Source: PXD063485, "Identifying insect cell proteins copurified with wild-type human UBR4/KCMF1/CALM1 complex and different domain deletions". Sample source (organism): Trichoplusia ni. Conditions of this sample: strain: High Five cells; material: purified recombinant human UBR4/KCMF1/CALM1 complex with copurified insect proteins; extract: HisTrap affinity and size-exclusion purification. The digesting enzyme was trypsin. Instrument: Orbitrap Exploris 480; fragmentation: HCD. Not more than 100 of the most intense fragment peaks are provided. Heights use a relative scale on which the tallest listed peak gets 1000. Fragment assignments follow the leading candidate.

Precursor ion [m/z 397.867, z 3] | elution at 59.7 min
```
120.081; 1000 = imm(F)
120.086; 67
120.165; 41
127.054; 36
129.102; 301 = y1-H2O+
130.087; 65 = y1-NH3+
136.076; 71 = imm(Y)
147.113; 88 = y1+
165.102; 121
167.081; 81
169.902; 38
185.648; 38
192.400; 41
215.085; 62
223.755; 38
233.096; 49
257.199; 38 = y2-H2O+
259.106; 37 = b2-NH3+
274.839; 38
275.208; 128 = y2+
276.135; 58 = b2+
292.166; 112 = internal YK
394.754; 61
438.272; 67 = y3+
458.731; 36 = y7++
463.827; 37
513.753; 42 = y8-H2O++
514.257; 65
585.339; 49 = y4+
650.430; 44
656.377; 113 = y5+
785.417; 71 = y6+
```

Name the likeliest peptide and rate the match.
FQMEAFYKK
Reliability: firm

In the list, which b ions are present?
b2.

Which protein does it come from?
Golgi-specific brefeldin A-resistance guanine nucleotide exchange factor 1 (LOC113503891, A0A7E5WNB1), residues 494 to 502.

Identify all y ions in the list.
y1, y2, y3, y4, y5, y6 and y7.

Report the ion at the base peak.
m/z 120.081 is assigned as imm(F), that is, the immonium ion of phenylalanine.